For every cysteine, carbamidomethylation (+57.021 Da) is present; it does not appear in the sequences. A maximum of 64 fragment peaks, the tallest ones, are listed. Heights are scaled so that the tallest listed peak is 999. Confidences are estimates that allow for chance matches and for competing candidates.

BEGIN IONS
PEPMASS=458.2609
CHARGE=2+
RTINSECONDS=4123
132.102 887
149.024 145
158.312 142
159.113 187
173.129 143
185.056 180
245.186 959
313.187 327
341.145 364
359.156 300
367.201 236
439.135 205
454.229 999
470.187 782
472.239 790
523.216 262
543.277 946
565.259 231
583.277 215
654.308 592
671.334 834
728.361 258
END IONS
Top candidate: DDKLAQLI 99%
Modifications: none
Bonds covered: 5 of 7
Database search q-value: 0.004
Precursor neutral mass: 914.507 Da
Peptide ends: one end was not made by the enzyme
Order taken from the database: D1-K3
Annotated peaks:
mz,ion
132.102,y_1
245.186,y_2
313.187,LAQ internal
341.145,b_3-H2O
359.156,b_3
454.229,b_4-H2O
472.239,b_4
543.277,b_5
654.308,b_6-NH3
671.334,b_6

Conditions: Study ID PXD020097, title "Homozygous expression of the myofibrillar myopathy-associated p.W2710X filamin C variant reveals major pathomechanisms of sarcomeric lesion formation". Organism(s): Mus musculus. Protease used: trypsin. Acquisition was done on Q Exactive.